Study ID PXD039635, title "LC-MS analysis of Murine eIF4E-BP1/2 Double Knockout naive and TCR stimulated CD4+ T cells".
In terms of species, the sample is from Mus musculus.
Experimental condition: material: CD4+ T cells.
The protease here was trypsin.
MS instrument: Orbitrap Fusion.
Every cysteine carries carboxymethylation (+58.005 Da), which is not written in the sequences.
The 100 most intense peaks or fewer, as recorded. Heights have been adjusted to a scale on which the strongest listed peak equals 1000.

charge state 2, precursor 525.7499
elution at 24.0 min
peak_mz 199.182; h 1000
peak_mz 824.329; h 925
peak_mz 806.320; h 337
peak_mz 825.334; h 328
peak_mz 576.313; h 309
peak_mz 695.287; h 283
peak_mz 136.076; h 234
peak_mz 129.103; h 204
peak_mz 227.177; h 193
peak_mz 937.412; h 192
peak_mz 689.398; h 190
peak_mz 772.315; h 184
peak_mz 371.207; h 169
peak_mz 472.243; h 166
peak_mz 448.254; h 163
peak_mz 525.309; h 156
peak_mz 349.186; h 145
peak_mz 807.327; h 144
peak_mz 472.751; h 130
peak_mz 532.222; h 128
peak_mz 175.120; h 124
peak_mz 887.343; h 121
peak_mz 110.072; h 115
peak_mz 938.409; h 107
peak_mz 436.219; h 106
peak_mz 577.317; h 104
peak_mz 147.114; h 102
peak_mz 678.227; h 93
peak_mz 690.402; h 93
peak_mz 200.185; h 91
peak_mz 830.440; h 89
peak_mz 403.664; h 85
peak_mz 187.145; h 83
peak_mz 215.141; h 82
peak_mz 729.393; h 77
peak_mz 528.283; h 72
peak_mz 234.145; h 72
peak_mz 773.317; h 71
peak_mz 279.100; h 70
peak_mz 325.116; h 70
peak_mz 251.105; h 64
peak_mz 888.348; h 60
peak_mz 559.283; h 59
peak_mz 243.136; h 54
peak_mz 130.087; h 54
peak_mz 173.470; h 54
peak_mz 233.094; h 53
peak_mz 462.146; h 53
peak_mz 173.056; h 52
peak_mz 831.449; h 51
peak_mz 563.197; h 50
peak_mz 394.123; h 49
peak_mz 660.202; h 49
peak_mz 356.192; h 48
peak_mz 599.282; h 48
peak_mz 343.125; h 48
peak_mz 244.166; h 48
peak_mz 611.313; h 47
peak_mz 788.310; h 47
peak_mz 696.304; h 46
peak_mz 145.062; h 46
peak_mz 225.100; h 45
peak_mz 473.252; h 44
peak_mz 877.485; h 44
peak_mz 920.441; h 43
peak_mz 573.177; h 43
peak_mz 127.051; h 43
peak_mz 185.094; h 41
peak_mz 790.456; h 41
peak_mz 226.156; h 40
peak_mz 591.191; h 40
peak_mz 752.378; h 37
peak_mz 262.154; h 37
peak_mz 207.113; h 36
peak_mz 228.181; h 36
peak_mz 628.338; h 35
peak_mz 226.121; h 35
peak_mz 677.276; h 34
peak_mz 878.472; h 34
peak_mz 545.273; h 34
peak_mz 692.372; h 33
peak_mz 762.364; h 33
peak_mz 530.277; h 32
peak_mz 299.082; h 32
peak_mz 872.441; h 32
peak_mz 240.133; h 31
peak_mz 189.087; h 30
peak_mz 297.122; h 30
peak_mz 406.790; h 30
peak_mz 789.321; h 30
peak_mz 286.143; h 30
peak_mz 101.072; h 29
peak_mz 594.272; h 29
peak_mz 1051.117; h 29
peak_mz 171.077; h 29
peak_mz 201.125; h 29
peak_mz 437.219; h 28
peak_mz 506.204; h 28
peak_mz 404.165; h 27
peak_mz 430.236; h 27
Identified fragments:
imm(H): 110.072
y1-H2O: 129.103
y1-NH3: 130.087
imm(Y): 136.076
y1: 147.114
a2: 199.182
a2 M+1: 200.185
int IE-CO: 215.141
int HS: 225.100
b2: 227.177
b2 M+1: 228.181
y2: 234.145
int IE: 243.136
int CH: 299.082
y3: 371.207
y6-H2O++: 403.664
y6-H2O++ M+1: 404.165
int YCH: 462.146
y4: 532.222
int EYCH: 591.191
y5-H2O: 677.276
y5: 695.287
y6-H2O: 806.320
y6-H2O M+1: 807.327
y6: 824.329
y6 M+1: 825.334
y7: 937.412
y7 M+1: 938.409
Putative peptide: LIEYCHSK
Confidence: very high
Competing matches: nothing close
Modifications: only the fixed ones | Cleavages seen: 7 of 7 | Protein match: Aldo-keto reductase family 1 member B1 (Akr1b1, P45376) | Protein positions: 196-203 | Taxon: Mus musculus | Order taken from the database: none